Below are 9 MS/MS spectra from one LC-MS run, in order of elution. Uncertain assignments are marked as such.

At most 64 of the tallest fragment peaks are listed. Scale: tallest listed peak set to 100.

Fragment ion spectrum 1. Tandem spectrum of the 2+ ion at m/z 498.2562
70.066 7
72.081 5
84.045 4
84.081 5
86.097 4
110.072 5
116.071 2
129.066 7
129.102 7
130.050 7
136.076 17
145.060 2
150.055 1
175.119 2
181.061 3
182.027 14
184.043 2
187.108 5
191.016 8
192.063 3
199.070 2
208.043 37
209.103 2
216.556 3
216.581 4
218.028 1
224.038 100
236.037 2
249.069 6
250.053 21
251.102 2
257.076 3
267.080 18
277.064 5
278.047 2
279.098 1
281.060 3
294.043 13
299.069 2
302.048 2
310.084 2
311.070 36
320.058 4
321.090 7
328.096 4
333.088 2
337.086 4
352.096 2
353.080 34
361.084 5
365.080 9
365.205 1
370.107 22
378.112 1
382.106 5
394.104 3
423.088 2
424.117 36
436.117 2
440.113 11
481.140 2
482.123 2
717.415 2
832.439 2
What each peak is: 717.42 is y6, 832.44 is y7 +D, 279.10 is b2 +YD, 129.10 is y1-H2O, 251.10 is a2, 72.08 is immonium V, 84.08 is immonium K-NH3, 86.10 is immonium L/I, 136.08 is immonium Y
Candidate: YDDDVKLK, moderate, 75%; alternatively anything else, very weak, 25%

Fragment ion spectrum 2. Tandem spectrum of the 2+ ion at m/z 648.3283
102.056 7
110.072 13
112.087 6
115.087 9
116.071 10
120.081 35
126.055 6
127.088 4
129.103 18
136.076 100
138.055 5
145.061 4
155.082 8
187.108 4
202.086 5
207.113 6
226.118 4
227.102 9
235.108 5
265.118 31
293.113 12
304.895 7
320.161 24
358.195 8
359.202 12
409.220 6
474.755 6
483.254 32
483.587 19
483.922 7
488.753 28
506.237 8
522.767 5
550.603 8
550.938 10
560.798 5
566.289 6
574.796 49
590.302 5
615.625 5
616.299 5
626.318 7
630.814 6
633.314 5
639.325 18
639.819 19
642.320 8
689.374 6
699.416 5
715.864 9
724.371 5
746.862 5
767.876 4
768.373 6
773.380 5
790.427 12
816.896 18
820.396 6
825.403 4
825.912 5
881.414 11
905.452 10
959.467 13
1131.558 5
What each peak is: 320.16 is y3 +PGF, 590.30 is y5 +NR, 689.37 is y6 +V, 790.43 is y7 +T, 905.45 is y8 +D, 574.80 is y10^2 +SR, 235.11 is b2 +FS, 506.24 is b4 +RD, 820.40 is b7 +TVN, 488.75 is b8^2 +R, 522.77 is y9-NH3^2, 1131.56 is y10-NH3, 959.47 is b8-NH3, 207.11 is a2, 639.33 is parent-H2O^2, 639.82 is parent-NH3^2, 112.09 is immonium R-NH3, 120.08 is immonium F
Candidate: FSRDTVNRPGF, very strong, 99%
Precursor mass error: +0.2 ppm
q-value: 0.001

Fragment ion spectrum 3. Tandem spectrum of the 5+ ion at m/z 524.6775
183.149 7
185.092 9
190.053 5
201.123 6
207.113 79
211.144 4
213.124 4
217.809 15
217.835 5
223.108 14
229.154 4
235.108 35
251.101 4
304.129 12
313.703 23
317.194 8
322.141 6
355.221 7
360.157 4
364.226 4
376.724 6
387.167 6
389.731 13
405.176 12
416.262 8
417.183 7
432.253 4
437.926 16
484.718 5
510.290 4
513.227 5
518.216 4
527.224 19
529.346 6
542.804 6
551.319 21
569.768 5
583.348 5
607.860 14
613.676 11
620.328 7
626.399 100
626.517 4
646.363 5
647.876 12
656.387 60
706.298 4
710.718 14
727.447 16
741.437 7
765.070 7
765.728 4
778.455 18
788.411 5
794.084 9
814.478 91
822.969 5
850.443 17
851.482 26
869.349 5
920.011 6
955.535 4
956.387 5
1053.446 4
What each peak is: 551.32 is y8^2, 607.86 is y9^2 +I, 656.39 is y10^2 +P, 437.93 is y10^3, 741.44 is y12^2 +GI, 822.97 is y13^2 +Y, 851.48 is y14^2 +G, 920.01 is y15^2 +H, 613.68 is y15^3, 955.54 is y16^2 +A, 710.72 is y18^3 +GY, 765.07 is y19^3 +Y, 794.08 is y20^3 +S, 542.80 is y8-NH3^2, 647.88 is y10-NH3^2, 405.18 is internal PSYG
Candidate: AAPSYGYAHGYGIPIWRKKRAEQ, very strong, 99%
Precursor mass error: +0.2 ppm
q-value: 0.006

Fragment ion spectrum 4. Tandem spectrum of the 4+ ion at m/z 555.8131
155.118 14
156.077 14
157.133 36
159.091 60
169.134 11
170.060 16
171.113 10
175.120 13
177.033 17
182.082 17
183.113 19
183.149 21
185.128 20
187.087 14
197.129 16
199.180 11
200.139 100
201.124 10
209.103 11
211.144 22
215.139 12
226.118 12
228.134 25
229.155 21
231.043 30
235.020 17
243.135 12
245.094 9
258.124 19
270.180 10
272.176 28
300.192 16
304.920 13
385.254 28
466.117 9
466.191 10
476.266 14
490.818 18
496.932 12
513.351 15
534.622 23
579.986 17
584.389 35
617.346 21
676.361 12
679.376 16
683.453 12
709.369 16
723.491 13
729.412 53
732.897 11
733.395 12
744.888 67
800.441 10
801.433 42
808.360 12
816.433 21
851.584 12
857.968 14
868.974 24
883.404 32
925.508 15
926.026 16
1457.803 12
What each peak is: 175.12 is y1 +R, 385.25 is y3 +PL, 513.35 is y4 +K, 584.39 is y5 +A, 683.45 is y6 +V, 1457.80 is y12, 729.41 is y12^2, 868.97 is y15^2 +AAH, 925.51 is y16^2 +I, 617.35 is y16^3, 679.38 is y17^3 +W, 185.13 is b2 +LA, 157.13 is a2, 159.09 is immonium W
Candidate: LAWIAAHPQKEEYVAKPLR, very strong, 99%
Precursor mass error: +0.8 ppm
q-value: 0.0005

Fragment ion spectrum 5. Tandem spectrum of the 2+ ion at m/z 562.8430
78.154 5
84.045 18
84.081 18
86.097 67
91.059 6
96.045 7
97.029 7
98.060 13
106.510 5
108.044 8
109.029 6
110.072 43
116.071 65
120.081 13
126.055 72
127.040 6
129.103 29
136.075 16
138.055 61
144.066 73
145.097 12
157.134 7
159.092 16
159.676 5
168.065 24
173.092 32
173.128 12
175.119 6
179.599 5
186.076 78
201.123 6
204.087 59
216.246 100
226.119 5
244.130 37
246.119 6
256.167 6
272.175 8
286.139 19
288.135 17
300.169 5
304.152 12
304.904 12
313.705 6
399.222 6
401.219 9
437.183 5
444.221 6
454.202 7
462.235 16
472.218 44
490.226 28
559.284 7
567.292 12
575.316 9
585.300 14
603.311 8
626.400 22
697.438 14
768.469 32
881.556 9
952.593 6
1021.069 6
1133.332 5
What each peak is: 175.12 is y1 +R, 626.40 is y6, 313.71 is y6^2, 697.44 is y7 +A, 768.47 is y8 +A, 881.56 is y9 +I, 952.59 is y10 +A, 173.09 is b2 +TA, 244.13 is b3 +A, 226.12 is b3-H2O, 145.10 is a2, 86.10 is immonium L/I
Candidate: TAAIAAPIAAVR, very strong, 99%
Precursor mass error: +0.1 ppm
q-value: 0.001

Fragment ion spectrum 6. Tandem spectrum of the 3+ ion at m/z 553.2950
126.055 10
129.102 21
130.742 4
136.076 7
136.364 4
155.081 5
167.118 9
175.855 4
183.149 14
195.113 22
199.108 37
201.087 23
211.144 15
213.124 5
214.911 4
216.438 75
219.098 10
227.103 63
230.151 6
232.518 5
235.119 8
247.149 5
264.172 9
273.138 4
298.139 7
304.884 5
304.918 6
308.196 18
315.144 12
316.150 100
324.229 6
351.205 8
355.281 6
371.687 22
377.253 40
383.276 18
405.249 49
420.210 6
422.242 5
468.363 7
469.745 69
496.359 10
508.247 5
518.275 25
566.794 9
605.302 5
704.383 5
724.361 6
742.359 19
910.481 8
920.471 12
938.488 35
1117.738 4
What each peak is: 219.10 is y2 +EA, 316.15 is y3 +P, 235.12 is b2 +HP, 315.14 is b6^2, 742.36 is b7 +L, 371.69 is b7^2, 420.21 is b8^2 +P, 938.49 is b9 +V, 469.75 is b9^2, 518.28 is b10^2 +P, 566.79 is b11^2 +P, 201.09 is y2-H2O, 298.14 is y3-H2O, 724.36 is b7-H2O, 920.47 is b9-H2O, 167.12 is internal PP-CO, 183.15 is internal LP-CO, 195.11 is internal PP, 199.11 is internal PE-CO, 211.14 is internal LP, 227.10 is internal PE, 308.20 is internal PPI, 405.25 is internal PPPI, 605.30 is internal PEGAHL
Candidate: HPEGAHLPVPPPIPEA, very strong, 99%
Precursor mass error: +0.5 ppm
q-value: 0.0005

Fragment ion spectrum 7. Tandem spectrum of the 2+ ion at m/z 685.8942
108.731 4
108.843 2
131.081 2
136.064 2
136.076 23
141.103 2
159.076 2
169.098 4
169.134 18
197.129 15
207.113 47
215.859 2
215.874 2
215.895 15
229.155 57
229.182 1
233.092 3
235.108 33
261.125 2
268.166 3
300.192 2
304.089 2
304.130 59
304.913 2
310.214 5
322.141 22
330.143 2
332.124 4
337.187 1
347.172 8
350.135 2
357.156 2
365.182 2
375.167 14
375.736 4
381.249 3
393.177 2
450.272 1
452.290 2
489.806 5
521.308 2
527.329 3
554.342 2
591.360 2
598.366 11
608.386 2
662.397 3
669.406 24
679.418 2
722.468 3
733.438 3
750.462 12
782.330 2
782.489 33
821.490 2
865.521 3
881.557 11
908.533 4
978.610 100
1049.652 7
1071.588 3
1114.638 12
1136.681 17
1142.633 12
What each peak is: 229.16 is y2 +PL, 300.19 is y3 +A, 527.33 is y5 +RA, 598.37 is y6 +A, 669.41 is y7 +A, 782.49 is y8 +L, 881.56 is y9 +V, 978.61 is y10 +P, 489.81 is y10^2, 1049.65 is y11 +A, 1136.68 is y12 +S, 235.11 is b2 +AY, 322.14 is b3 +S, 393.18 is b4 +A, 1071.59 is b11, 1142.63 is b12 +A, 304.13 is b3-H2O, 375.17 is b4-H2O, 207.11 is a2, 365.18 is a4, 1114.64 is a12, 131.08 is internal SA-CO, 141.10 is internal AP-CO, 159.08 is internal SA, 169.10 is internal AP, 169.13 is internal PV-CO, 197.13 is internal PV, 268.17 is internal APV, 310.21 is internal PVL, 381.25 is internal APVL, 452.29 is internal PVLAA, 608.39 is internal PVLAAR, 136.08 is immonium Y
Candidate: AYSAPVLAARAAPL, very strong, 99%
Precursor mass error: +1.5 ppm
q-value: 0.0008

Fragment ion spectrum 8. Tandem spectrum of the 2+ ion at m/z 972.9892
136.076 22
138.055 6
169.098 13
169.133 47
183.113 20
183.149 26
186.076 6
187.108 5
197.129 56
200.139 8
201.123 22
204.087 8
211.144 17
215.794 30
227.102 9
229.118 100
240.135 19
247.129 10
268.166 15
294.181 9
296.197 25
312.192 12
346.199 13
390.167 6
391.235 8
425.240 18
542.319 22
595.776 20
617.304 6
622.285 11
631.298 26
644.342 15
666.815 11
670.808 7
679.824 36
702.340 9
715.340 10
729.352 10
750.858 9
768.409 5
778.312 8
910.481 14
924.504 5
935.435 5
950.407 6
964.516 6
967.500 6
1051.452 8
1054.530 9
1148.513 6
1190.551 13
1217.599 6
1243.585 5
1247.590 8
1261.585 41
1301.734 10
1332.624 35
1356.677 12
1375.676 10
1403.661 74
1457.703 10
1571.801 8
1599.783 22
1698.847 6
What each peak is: 247.13 is y2 +EV, 346.20 is y3 +V, 542.32 is y5 +PV, 240.14 is b3 +AAP, 910.48 is b9, 967.50 is b10 +G, 1054.53 is b11 +S, 1217.60 is b12 +Y, 1332.62 is b13 +D, 666.82 is b13^2, 1403.66 is b14 +A, 702.34 is b14^2, 750.86 is b15^2 +P, 1599.78 is b16 +V, 1698.85 is b17 +V, 229.12 is y2-H2O, 268.17 is internal APV, 294.18 is internal PIT-H2O, 296.20 is internal PVV, 312.19 is internal PIT, 425.24 is internal PVVE, 136.08 is immonium Y
Candidate: AAPITTAFHGSYDAPVVEV, very strong, 98%
Precursor mass error: +0.5 ppm
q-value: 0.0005

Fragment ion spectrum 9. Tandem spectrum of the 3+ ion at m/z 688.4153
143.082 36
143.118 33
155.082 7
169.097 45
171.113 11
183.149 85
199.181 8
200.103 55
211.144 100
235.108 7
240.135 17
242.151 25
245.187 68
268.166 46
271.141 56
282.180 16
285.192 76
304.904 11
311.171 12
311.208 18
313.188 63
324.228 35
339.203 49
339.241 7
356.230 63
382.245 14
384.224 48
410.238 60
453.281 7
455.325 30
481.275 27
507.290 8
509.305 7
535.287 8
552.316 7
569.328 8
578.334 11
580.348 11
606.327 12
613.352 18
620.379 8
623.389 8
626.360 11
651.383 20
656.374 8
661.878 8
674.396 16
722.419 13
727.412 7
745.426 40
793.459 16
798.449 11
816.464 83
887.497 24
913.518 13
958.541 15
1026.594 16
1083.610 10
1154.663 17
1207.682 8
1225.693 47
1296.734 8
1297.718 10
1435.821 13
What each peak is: 245.19 is y2 +LL, 455.33 is y4 +PL, 143.08 is b2 +AA, 200.10 is b3 +G, 313.19 is b4 +I, 384.22 is b5 +A, 481.28 is b6 +P, 552.32 is b7 +A, 651.38 is b8 +V, 722.42 is b9 +A, 793.46 is b10 +A, 285.19 is a4, 356.23 is a5, 453.28 is a6, 623.39 is a8, 240.14 is internal APA, 242.15 is internal AGI, 268.17 is internal PAV, 282.18 is internal IAP, 311.17 is internal AAAP, 324.23 is internal PLL, 339.20 is internal GIAP, 339.24 is internal PLK, 410.24 is internal PAVAA, 507.29 is internal PAVAAP
Candidate: AAGIAPAVAAPLKYTAAAPLLL, very strong, 99%
Precursor mass error: +2.4 ppm
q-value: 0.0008

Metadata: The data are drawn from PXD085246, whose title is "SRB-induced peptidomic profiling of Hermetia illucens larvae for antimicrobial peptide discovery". The sample was taken from Hermetia illucens. The study looks for antimicrobial peptides that black soldier fly larvae make when challenged with the sulfate-reducing bacterium Desulfovibrio vulgaris. Fifth-instar larvae injected with D. vulgaris were compared with untreated control larvae by peptidomics, and upregulated peptides were screened as antimicrobial candidates. Conditions of this sample: material: whole larvae; time: fifth-instar larvae, 24 h after challenge; treatment: untreated control; extract: 8 M urea lysate, ultrafiltration filtrate (peptides). The peptides were not produced by a protease digestion step. For these measurements the instrument was Q Exactive HF-X and fragmentation was done by HCD.